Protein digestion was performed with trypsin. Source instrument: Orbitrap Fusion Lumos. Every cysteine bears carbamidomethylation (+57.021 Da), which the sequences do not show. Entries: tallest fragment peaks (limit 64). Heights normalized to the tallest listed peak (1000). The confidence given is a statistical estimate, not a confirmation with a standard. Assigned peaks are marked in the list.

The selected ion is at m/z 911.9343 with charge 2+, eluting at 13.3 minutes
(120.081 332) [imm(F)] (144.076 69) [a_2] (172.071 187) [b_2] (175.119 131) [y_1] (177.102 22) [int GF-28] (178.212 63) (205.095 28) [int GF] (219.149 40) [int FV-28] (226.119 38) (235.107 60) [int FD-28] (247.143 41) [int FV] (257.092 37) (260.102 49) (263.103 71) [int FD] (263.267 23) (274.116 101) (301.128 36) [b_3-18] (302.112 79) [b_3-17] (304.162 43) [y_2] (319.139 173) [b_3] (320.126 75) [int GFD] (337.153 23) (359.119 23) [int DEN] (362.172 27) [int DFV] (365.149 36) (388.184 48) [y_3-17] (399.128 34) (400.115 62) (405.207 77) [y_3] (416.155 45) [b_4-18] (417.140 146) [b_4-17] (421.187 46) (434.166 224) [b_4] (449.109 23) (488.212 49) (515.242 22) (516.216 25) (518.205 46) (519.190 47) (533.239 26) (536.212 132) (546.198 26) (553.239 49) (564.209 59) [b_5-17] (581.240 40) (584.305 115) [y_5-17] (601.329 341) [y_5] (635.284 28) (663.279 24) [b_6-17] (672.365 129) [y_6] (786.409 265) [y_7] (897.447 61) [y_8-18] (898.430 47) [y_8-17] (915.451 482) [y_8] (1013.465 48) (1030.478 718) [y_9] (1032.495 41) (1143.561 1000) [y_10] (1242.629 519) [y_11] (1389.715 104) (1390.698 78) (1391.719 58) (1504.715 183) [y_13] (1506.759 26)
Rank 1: NGFDFVIDENAPVTER
Confidence in the match: 99%
Also possible: none
Monoisotopic mass: 1821.8533 Da
Error: +0.4 ppm
Bonds covered: 13 of 15
Precursor neutral mass: 1821.854 Da
Order not shown by the fragments: N1-G2, P12-V13